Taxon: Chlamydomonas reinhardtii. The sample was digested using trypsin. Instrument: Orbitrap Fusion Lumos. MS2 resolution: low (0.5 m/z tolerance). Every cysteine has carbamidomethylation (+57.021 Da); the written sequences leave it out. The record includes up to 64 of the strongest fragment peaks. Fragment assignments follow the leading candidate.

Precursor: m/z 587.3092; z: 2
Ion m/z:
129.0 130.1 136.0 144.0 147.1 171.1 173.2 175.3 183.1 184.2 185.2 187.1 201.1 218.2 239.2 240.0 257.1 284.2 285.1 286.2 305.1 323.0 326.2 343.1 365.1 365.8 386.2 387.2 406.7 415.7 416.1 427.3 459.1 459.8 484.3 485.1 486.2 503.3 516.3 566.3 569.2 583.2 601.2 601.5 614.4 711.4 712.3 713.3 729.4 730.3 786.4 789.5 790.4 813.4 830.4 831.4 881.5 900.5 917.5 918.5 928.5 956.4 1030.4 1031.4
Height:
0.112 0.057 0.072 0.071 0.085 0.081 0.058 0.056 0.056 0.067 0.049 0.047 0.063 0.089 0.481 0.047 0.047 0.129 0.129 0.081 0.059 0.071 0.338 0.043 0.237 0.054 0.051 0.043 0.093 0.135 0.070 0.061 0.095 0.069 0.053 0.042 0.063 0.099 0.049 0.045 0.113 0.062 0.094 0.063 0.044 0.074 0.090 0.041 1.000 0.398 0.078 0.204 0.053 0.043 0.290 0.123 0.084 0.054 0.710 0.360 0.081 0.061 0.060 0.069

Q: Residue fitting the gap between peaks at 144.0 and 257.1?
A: Delta = 113.1; match: leucine or isoleucine (L/I) (residue mass 113.1).

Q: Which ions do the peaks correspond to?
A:
y1 147.1
y2 218.2
y4 503.3
y6 729.4
y6++ 365.1
y7 830.4
y7++ 415.7
y8 917.5
y8++ 459.1
b1 144.0
b2 257.1
b8 956.4
y1-H2O 129.0
y2-NH3 201.1
y4-NH3 486.2
y5-H2O 614.4
y6-H2O 711.4
y6-NH3 712.3
y7-NH3 813.4
y7-H2O++ 406.7
y8-NH3 900.5
b2-H2O 239.2
b3-H2O 326.2
b4-H2O 427.3
a8 928.5
y6-NH3 13C 713.3
y6 13C 730.3
y7 13C 831.4
y8 13C 918.5

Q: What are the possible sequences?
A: (ac)-TISTPEREAK, 0.99

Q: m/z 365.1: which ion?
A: At m/z 365.1 the ion is y6++, which denotes the last 6 residues (PEREAK), charge 2+.

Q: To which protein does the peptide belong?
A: Photosystem I P700 chlorophyll a apoprotein A1 (psaA, P12154), residues 2 to 11.